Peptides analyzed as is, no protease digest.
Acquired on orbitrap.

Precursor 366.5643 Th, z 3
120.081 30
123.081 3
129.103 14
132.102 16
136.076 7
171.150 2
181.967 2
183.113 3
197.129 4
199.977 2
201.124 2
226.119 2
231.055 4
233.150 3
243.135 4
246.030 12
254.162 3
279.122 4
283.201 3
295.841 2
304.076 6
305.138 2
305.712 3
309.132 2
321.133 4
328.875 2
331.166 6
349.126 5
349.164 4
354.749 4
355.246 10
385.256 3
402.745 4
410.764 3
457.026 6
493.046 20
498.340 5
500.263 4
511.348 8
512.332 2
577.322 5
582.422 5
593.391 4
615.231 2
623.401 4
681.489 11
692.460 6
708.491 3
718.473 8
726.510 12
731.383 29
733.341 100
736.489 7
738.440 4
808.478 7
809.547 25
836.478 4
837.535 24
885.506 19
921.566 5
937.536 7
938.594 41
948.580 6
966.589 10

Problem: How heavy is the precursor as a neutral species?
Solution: That works out to 1096.671 Da: (m/z − 1.00728) × 3.

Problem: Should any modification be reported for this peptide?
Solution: No modifications to list.

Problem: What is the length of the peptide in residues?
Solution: Peptide length = 9 residues.

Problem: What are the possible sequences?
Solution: VVRRVVQEL
Posterior probability: 0.98

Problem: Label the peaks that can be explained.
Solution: 132.102 is y1 | 171.150 is a2 | 243.135 is y2-H2O | 305.712 is b5 2+ | 355.246 is b3 | 410.764 is b7-NH3 2+ | 511.348 is b4 | 593.391 is b5-NH3 | 692.460 is b6-NH3 | 938.594 is a8 | 948.580 is b8-H2O | 966.589 is b8